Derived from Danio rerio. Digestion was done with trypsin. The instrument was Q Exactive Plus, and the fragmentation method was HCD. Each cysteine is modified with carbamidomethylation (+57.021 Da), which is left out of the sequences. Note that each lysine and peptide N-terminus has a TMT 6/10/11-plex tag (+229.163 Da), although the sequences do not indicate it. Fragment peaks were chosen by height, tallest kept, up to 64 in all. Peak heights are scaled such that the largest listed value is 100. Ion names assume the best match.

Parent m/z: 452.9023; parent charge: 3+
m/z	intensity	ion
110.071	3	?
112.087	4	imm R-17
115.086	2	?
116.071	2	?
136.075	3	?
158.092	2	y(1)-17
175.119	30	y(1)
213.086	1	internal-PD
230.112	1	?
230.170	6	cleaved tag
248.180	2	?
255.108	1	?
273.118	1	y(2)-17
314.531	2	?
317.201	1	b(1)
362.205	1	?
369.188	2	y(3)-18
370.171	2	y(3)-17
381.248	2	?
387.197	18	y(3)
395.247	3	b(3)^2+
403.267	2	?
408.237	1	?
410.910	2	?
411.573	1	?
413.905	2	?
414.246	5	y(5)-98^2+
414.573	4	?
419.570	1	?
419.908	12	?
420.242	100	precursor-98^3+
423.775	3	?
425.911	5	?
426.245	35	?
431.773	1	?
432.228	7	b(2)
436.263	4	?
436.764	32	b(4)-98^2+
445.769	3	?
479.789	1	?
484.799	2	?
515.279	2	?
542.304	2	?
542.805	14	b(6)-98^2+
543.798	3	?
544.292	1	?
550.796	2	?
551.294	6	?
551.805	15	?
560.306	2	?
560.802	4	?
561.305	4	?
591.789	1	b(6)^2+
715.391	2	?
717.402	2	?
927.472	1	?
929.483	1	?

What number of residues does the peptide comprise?
Number of residues: 7.

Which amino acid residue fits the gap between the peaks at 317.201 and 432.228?
The interval measures 115.027 and matches aspartate (D), residue mass 115.027.

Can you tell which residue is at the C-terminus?
Arginine, i.e. R.

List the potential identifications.
1. SDKT(+79.97)PDR 98%

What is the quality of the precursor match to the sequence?
Theory gives m/z 452.9023; the error is then -0.1 ppm.

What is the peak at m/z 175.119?
The peak at m/z 175.119 is y(1): the last residue (R), charge 1+.

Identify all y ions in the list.
y1 and y3.